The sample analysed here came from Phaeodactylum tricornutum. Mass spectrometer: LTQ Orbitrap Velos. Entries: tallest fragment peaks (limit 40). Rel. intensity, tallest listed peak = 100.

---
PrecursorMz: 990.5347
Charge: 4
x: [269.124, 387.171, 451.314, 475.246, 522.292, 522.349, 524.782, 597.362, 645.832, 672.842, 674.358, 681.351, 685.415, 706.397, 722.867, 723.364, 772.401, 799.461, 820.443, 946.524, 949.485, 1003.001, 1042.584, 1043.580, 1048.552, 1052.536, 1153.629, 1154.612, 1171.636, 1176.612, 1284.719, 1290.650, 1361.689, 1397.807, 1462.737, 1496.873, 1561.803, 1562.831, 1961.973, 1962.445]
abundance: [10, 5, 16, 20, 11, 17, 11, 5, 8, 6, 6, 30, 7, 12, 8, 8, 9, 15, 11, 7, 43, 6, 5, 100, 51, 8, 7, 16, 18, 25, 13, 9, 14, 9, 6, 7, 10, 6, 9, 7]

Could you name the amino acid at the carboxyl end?
K (lysine).

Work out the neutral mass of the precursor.
Result 3958.110 Da; calc: (m/z − 1.00728) × 4.

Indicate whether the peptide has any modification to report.
Yes, the peptide bears an iTRAQ 8-plex tag on the N-terminus, oxidation on M14 and an iTRAQ 8-plex tag on K31.

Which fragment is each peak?
mz,ion
1043.580,y6
1048.552,b7
949.485,b6
1176.612,b8
1171.636,y7
522.349,y2
1154.612,y7-NH3
451.314,y1
799.461,y4
1361.689,b10
1284.719,y8
706.397,b4
522.292,y6^2+
820.443,b5
1561.803,b12
1290.650,b9
1397.807,y9
685.415,y3
1496.873,y10
946.524,y5
1462.737,b11
1562.831,b12 isotope

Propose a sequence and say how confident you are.
[iTRAQ8plex]-SSNLNEVQNATVGM[Oxidation]TVGVIEVVILQPFNYAK[iTRAQ8plex]
Assignment confidence: very high, 99%

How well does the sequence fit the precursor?
Referenced to the computed m/z of 990.5407, the error is -6.0 ppm.

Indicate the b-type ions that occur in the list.
b4, b5, b6, b7, b8, b9, b10, b11 and b12.